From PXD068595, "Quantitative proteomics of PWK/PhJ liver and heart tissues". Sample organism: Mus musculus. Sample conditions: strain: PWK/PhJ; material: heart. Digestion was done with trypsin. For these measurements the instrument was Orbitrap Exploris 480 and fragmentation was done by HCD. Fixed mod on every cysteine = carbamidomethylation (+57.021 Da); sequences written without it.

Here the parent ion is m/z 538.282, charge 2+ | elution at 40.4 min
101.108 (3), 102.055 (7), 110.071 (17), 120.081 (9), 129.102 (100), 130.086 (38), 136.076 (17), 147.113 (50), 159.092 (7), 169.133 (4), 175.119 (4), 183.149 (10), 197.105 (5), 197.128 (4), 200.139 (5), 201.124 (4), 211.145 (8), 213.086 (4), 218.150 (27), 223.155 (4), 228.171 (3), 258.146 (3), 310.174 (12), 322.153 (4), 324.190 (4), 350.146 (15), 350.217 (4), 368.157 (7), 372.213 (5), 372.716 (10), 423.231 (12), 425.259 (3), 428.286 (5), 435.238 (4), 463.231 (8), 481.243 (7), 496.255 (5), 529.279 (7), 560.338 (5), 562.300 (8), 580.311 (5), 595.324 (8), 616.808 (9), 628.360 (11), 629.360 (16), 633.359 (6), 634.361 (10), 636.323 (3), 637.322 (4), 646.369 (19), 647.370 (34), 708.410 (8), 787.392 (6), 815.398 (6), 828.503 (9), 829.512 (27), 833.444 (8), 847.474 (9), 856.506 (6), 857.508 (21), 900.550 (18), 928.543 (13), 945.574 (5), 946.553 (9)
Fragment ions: 147.113 -> y1 +K | 310.174 -> y2 +Y | 496.255 -> y3 +W | 595.324 -> y4 +V | 708.410 -> y5 +I | 368.157 -> b3 +ETH | 481.243 -> b4 +I | 580.311 -> b5 +V | 129.102 -> y1-H2O | 130.086 -> y1-NH3 | 213.086 -> b2-H2O | 350.146 -> b3-H2O | 463.231 -> b4-H2O | 562.300 -> b5-H2O | 102.055 -> a1 | 529.279 -> precursor-H2O^2 | 350.217 -> internal HIV | 101.108 -> imm. K | 110.071 -> imm. H | 136.076 -> imm. Y | 159.092 -> imm. W
ID: ETHIVWYK, 0.99
Modifications: none; Formula: C52H74N12O13; Calculated monoisotopic mass: 1074.5498 Da; Share of listed intensity explained: 46%; Residues the ladder does not order: E1-H3